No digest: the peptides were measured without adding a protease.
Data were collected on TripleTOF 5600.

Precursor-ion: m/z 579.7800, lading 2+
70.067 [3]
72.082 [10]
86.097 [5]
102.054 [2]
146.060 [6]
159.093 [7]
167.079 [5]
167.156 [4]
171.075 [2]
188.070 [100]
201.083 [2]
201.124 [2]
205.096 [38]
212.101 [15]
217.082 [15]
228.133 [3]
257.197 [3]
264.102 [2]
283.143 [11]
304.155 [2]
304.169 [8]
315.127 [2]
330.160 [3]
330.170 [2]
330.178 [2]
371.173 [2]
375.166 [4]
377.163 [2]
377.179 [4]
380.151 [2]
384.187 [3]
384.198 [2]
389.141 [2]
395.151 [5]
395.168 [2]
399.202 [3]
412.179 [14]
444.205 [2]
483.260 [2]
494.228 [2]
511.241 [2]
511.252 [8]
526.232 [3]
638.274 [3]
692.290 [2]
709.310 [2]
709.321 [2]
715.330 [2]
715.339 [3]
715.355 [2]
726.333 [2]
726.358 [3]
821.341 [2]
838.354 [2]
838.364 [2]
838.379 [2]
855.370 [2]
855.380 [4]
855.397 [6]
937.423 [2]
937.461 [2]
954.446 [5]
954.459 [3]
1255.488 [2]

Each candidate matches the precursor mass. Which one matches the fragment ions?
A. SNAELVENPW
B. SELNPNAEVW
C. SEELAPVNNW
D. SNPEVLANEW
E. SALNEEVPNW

Option B. Matched fragment ions of the b and y series: 2 for A, 9 for B, 4 for C, 2 for D and 2 for E.

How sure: 0.99
Matched peaks: imm P at 70.067 | imm V at 72.082 | imm L/I at 86.097 | imm E at 102.054 | imm W at 159.093 | y1 at 205.096 | b2 at 217.082 | y2 at 304.169 | int(NAE) at 315.127 | b3 at 330.170 | int(PNAE) at 412.179 | b4 at 444.205 | int(PNAEV) at 511.252 | b6-NH3 at 638.274 | b7-NH3 at 709.310 | y6 at 715.339 | b7 at 726.333 | b8-NH3 at 838.354 | b8 at 855.380 | b9-NH3 at 937.423 | b9 at 954.459